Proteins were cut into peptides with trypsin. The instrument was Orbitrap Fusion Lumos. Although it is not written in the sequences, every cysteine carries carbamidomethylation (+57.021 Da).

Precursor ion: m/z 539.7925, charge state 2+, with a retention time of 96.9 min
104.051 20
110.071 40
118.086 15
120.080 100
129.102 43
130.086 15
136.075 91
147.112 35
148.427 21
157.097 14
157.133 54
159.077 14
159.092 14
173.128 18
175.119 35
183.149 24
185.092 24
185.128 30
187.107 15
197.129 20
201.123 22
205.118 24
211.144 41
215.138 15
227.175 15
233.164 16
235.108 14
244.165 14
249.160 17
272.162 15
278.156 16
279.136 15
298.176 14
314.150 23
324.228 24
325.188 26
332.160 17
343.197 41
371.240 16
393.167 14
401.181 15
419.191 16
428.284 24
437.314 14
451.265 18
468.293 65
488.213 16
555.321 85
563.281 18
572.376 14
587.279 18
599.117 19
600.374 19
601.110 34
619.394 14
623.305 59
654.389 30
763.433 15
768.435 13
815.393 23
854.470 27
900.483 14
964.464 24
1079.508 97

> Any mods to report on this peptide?
Nope.

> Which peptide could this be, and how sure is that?
AITGIPSFSSV - near certain

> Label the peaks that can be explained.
{"118.086": "y1", "205.118": "y2", "623.305": "y6", "185.128": "b2", "343.197": "b4", "187.107": "y2-H2O", "325.188": "b4-H2O", "157.133": "a2", "272.162": "internal-ITG", "298.176": "internal-IPS", "314.150": "internal-PSF-H2O", "332.160": "internal-PSF", "419.191": "internal-PSFS", "120.080": "F immonium"}

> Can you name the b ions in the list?
b2 and b4.

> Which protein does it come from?
glutaryl-CoA dehydrogenase (ETF) (g.19365, A0A1B6GIH1, Cuerna arida), residues 420 to 430.

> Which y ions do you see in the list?
y1, y2 and y6.